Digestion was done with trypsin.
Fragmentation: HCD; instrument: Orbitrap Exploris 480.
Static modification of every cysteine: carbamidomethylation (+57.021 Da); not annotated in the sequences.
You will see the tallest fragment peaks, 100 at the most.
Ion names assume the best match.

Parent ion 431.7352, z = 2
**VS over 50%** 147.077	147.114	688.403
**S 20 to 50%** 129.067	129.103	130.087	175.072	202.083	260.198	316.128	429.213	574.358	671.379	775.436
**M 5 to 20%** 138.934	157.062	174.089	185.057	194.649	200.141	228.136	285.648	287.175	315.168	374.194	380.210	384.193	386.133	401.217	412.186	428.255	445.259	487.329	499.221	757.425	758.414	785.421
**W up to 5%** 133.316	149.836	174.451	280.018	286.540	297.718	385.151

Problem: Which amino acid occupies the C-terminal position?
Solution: Lysine, written K.

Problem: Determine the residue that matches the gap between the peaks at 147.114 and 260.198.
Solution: Spacing 113.084 -> leucine or isoleucine (L/I), residue mass 113.084.

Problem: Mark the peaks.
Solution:
147.11 → y1
260.20 → y2
487.33 → y4
574.36 → y5
688.40 → y6
775.44 → y7
175.07 → b2
129.10 → y1-H2O
130.09 → y1-NH3
671.38 → y6-NH3
757.43 → y7-H2O
758.41 → y7-NH3
157.06 → b2-H2O
147.08 → a2
174.09 → SN-CO internal
200.14 → NI-CO internal
202.08 → SN internal
228.14 → NI internal
315.17 → SNI internal
316.13 → NSN internal
428.26 → SNII internal
429.21 → NSNI internal

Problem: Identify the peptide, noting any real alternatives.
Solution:
1. SSNSNIIK 99%

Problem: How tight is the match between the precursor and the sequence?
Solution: Calculated m/z: 431.7351; error: +0.3 ppm.

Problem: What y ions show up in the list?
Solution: y1, y2, y4, y5, y6 and y7.

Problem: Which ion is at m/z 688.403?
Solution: The ion y6 accounts for m/z 688.403: the last 6 residues (NSNIIK), charge 1+.

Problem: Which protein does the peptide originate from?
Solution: Uncharacterized protein LOC113498449 (LOC113498449, A0A7E5W0W7), residues 681 to 688.